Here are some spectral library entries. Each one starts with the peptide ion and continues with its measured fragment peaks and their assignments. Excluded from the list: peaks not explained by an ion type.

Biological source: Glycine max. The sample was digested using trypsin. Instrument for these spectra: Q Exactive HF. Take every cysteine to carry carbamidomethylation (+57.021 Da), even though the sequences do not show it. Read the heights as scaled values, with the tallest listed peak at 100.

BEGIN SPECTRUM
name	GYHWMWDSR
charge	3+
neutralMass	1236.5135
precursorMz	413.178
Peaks
m/z:88.040 rel:6 annotation:immonium D;
m/z:104.053 rel:7 annotation:immonium M;
m/z:110.071 rel:57 annotation:immonium H;
m/z:112.087 rel:6 annotation:immonium R-NH3;
m/z:136.075 rel:25 annotation:immonium Y;
m/z:158.092 rel:10 annotation:y1-NH3+;
m/z:159.091 rel:100 annotation:immonium W;
m/z:175.119 rel:29 annotation:y1+;
m/z:193.097 rel:19 annotation:a2+;
m/z:244.139 rel:2 annotation:y2-H2O+;
m/z:245.125 rel:7 annotation:y2-NH3+;
m/z:262.151 rel:98 annotation:y2+;
m/z:273.619 rel:8 annotation:y4-NH3++;
m/z:296.150 rel:5 annotation:HW-CO internal;
m/z:324.144 rel:5 annotation:HW internal;
m/z:340.138 rel:14 annotation:b3-H2O+;
m/z:358.150 rel:34 annotation:b3+;
m/z:360.153 rel:5 annotation:y3-NH3+;
m/z:377.177 rel:49 annotation:y3+;
m/z:544.230 rel:10 annotation:b4+;
m/z:563.256 rel:15 annotation:y4+
END SPECTRUM
Confidence in the match: 99%